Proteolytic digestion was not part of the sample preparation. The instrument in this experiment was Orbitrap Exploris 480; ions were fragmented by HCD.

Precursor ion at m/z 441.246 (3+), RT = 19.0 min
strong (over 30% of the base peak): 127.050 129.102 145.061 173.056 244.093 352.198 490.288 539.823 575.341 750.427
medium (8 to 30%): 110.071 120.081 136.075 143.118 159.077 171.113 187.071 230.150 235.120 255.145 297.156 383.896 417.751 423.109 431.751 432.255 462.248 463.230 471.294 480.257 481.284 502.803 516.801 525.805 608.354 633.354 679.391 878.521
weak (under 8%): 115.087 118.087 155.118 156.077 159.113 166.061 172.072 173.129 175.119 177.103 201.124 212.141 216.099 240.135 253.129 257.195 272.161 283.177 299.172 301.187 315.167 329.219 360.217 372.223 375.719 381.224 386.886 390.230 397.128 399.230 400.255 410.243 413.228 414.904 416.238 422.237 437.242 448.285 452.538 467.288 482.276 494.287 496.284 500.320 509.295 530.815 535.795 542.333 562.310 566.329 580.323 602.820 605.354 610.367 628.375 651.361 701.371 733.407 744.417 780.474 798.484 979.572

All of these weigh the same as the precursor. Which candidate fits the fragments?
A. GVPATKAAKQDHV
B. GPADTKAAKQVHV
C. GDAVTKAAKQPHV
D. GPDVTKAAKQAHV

Choice C, GDAVTKAAKQPHV.

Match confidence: very strong, 99%
Annotation: 110.071: imm H; 118.087: y1; 143.118: internal-AV-28; 145.061: a2; 159.077: internal-DA-28; 171.113: internal-AV; 173.056: b2; 173.129: internal-VT-28; 187.071: internal-DA; 201.124: internal-VT; 212.141: internal-TK-18; 216.099: a3; 230.150: internal-TK; 235.120: internal-PH; 244.093: b3; 255.145: y2; 272.161: internal-AVT; 283.177: internal-TKA-18; 301.187: internal-TKA; 329.219: internal-VTK; 352.198: y3; 360.217: y10^3; 372.223: internal-TKAA; 375.719: y7^2; 383.896: y11^3; 400.255: internal-AVTK; 413.228: b9-17^2; 422.237: y12^3; 462.248: y4-18; 463.230: y4-17; 480.257: y4; 481.284: y9-18^2; 490.288: y9^2; 530.815: y10-18^2; 539.823: y10^2; 575.341: y11^2; 602.820: b12^2; 608.354: y5; 679.391: y6; 733.407: y7-17; 750.427: y7; 878.521: y8; 979.572: y9